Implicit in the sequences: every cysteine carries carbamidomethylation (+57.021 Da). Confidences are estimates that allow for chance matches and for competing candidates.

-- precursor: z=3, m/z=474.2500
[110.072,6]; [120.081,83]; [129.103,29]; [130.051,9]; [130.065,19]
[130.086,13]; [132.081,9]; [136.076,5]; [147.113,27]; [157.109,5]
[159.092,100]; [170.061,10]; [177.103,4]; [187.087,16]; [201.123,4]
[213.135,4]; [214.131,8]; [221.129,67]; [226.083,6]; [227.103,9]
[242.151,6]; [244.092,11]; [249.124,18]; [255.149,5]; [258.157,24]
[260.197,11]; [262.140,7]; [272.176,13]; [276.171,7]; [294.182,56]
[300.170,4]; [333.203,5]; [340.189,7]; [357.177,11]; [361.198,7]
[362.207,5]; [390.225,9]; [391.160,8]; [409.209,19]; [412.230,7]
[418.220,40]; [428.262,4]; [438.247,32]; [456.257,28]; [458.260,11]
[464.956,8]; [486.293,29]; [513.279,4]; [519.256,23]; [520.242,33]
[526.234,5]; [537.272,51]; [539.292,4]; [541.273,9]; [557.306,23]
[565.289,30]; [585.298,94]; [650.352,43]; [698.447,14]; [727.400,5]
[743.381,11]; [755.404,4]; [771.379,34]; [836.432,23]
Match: RTPTEWIQDFK
Chance of being right: 0.90
Modified residues: none
Chemical formula: C65H97N17O19
Bond coverage: 8 of 10
From protein: Acyl-coenzyme A thioesterase THEM4 (THEM4, Q5T1C6)
Taxon: Homo sapiens
Residues whose order the peaks leave open: R1-T2, P3-T4
Explained peaks: 120.081 = F immonium, 129.103 = y1-H2O, 130.086 = y1-NH3, 147.113 = y1, 159.092 = W immonium, 242.151 = internal-IQ, 244.092 = internal-QD, 258.157 = b2, 272.176 = internal-WI-CO, 276.171 = y2-H2O, 294.182 = y2, 300.170 = internal-WI, 357.177 = internal-IQD, 391.160 = internal-QDF, 409.209 = y3, 428.262 = a4, 438.247 = b4-H2O, 456.257 = b4, 519.256 = y4-H2O, 520.242 = y4-NH3, 537.272 = y4, 557.306 = a5, 585.298 = b5, 650.352 = y5, 743.381 = a6, 771.379 = b6, 836.432 = y6

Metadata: Sample from Homo sapiens. Recorded for this sample: strain: HEK293T; material: cells; method: Q Exactive, data-dependent MS/MS. Peptides were produced with trypsin as the protease. Fragmentation used: HCD.